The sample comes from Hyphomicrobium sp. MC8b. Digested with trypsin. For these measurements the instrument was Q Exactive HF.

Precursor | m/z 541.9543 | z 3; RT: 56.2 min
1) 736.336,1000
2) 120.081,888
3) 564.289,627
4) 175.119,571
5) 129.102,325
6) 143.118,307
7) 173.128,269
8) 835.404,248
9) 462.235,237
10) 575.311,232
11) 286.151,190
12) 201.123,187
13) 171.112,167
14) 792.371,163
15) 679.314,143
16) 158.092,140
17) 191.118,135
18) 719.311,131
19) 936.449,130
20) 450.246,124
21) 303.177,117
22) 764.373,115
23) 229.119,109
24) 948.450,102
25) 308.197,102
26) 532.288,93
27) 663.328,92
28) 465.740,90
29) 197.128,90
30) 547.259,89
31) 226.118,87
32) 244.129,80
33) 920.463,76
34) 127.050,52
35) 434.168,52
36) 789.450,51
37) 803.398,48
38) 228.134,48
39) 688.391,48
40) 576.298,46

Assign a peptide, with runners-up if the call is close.
FAKDILTVGDNFQR, 99%

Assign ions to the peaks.
y6 = 736.336, imm. F = 120.081, y4 = 564.289, y1 = 175.119, internal TV-CO = 173.128, y7 = 835.404, b4 = 462.235, y2-NH3 = 286.151, internal TV = 201.123, y5 = 679.314, y1-NH3 = 158.092, a2 = 191.118, y6-NH3 = 719.311, y8 = 936.449, y3 = 450.246, y2 = 303.177, internal DI = 229.119, y4-NH3 = 547.259, internal KD = 244.129, internal GDNF = 434.168, b7 = 789.450

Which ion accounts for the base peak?
The ion observed at m/z 736.336 is y6. It represents the last 6 residues (GDNFQR), charge 1+.

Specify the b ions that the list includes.
b4 and b7.

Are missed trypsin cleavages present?
1, after K3.

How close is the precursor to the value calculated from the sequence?
The m/z should be 541.9545 in theory, so the error is -0.4 ppm.